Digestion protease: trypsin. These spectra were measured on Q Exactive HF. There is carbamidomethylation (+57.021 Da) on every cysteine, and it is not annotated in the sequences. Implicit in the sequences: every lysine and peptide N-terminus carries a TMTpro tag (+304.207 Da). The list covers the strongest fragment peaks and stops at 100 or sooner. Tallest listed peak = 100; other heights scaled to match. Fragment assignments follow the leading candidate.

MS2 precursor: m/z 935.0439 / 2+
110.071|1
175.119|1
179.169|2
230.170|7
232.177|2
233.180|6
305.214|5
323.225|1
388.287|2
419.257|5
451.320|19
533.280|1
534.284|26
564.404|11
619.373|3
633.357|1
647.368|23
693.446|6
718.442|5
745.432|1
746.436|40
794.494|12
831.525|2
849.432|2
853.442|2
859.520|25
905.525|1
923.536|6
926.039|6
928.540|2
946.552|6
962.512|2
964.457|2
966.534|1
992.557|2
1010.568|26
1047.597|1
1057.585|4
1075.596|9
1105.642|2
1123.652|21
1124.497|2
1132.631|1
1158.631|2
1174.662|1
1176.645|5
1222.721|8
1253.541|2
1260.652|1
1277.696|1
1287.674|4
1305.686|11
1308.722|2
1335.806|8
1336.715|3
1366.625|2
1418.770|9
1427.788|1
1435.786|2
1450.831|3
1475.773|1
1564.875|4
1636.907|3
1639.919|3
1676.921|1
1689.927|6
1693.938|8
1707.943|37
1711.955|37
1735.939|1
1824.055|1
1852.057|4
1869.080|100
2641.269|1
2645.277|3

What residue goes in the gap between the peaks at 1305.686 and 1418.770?
The gap is 113.084, which matches leucine or isoleucine (L/I), residue mass 113.084.

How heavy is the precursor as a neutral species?
1868.073 Da, calculated as (m/z − 1.00728) × 2.

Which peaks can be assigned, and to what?
1869.08: prec, 746.44: b4, 534.28: b2, 1010.57: y6, 859.52: b5, 647.37: b3, 1123.65: y7, 451.32: y1, 794.49: y4, 564.40: y2, 1305.69: b9, 1418.77: b10, 1075.60: b7, 1222.72: y8, 1335.81: y9, 946.55: b6, 923.54: y5, 693.45: y3, 926.04: prec-H2O++, 419.26: b1, 305.21: tag ion, 718.44: a4, 1176.65: b8, 1287.67: b9-H2O, 1057.59: b7-H2O, 1450.83: y10, 619.37: a3, 928.54: b6-H2O, 992.56: y6-H2O, 1105.64: y7-H2O, 831.53: a5, 1158.63: b8-H2O, 1277.70: a9, 1047.60: a7, 905.53: y5-H2O

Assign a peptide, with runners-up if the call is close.
1. NDLVISETELK (almost certain, 99%)

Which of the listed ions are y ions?
y1, y2, y3, y4, y5, y6, y7, y8, y9 and y10.

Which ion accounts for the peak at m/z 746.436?
That's b4 at m/z 746.436, in other words the first 4 residues (NDLV), charge 1+.

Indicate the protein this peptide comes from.
Adenylyl cyclase-associated protein 2 (Cap2, P52481), residues 341 to 351.

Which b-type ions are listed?
b1, b2, b3, b4, b5, b6, b7, b8, b9 and b10.